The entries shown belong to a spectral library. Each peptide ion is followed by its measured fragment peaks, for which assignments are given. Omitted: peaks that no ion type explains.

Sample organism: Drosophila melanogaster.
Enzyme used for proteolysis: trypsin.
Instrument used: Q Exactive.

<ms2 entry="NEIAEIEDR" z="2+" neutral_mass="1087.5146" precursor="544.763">
<mz>102.055 175.119 215.139 216.098 225.123 226.082 243.134 244.093 290.145 340.149 357.177 419.186 532.273 732.353 845.436</mz>
<intensity>12 22 8 33 12 23 5 53 9 4 17 7 19 80 100</intensity>
<ion>"imm E" "y1" "int EI-CO" "a2" "int EI-H2O" "b2-H2O" "int EI" "b2" "y2" "b3-NH3" "b3" "y3" "y4" "y6" "y7"</ion>
</ms2>
P(correct): 0.99

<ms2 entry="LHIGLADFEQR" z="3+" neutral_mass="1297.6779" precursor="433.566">
<mz>110.071 120.081 175.119 187.071 223.155 251.150 286.148 303.177 364.234 414.210 421.256 506.344 534.338 577.382 579.290 605.375 694.307 720.396</mz>
<intensity>19 100 27 9 9 45 7 55 12 10 27 10 27 11 40 7 23 16</intensity>
<ion>"imm H" "imm F" "y1" "int AD" "a2" "b2" "y2-NH3" "y2" "b3" "y3-H2O" "b4" "a5" "b5" "a6" "y4" "b6" "y5" "b7"</ion>
</ms2>
P(correct): 0.99

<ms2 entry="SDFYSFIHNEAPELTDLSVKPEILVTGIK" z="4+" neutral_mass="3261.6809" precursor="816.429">
<mz>110.072 120.081 129.102 136.076 175.071 203.066 227.102 340.186 350.135 418.265 556.260 801.774 888.480 928.049 969.597 971.851 976.570 1020.889 1097.695 1283.799 1311.568 1396.871 1612.959 1726.043 1952.133 2023.158 2403.316</mz>
<intensity>7 85 22 12 13 20 16 7 20 10 7 15 8 6 53 21 13 12 10 8 14 16 16 23 100 11 17</intensity>
<ion>"imm H" "imm F" "y1-H2O" "imm Y" "a2" "b2" "int PE" "int PEL" "b3" "y4" "int PELTD" "y22+++" "y24+++" "y17++" "y9" "y26+++" "y18++" "y27+++" "y10" "y12" "b11" "y13" "y15" "y16" "y18" "y19" "y22"</ion>
</ms2>
P(correct): 0.99